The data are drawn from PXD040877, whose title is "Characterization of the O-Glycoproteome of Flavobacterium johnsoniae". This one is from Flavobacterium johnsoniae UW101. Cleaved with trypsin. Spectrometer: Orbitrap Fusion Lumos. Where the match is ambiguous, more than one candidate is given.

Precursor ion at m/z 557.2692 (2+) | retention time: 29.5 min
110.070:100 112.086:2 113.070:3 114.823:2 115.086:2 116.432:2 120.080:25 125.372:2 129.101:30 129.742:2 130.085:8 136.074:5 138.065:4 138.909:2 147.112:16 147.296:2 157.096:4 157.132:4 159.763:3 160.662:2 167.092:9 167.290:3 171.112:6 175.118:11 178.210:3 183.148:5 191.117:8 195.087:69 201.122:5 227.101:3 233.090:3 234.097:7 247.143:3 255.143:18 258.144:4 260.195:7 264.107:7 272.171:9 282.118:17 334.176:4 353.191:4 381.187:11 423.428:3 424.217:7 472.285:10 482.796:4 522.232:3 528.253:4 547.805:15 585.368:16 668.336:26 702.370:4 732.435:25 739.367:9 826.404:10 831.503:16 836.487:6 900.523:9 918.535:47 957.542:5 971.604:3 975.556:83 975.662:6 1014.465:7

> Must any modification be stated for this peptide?
No, there is none to report.

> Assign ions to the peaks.
y1 +K = 147.112 | y3 +YN = 424.217 | y5 +PF = 668.336 | y6 +A = 739.367 | y7 +S = 826.404 | y9 +GM = 1014.465 | b2 +VG = 157.096 | y1-17 = 130.085 | a2 = 129.101 | immonium F = 120.080 | immonium Y = 136.074

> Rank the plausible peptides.
VGMSAPFYNK (0.99)
Probable second peptide in the scan: HGSVFISLPR (2+, m/z 556.81): y1 = 175.118 | b2 = 195.087 | y2 = 272.171 | b3 = 282.118 | b4 = 381.187 | y4 = 472.285 | b5 = 528.253 | y5 = 585.368 | y6 = 732.435 | y7 = 831.503 | y8 = 918.535 | y9 = 975.556